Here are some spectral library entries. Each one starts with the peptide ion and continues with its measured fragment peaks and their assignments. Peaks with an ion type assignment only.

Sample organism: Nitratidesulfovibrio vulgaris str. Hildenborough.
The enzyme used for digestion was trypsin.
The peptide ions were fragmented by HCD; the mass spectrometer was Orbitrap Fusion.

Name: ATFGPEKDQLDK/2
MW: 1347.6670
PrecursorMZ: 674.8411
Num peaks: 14
120.081 35 immonium F
129.103 21 y1-H2O+
145.098 23 a2+
147.113 18 y1+
262.141 65 y2+
302.150 19 b3-H2O+
486.756 17 y8++
515.267 75 y9++
588.800 71 y10++
639.326 22 y11++
972.503 82 y8+
1029.522 100 y9+
1176.588 30 y10+
1202.561 19 b11+
Confidence: high, 99%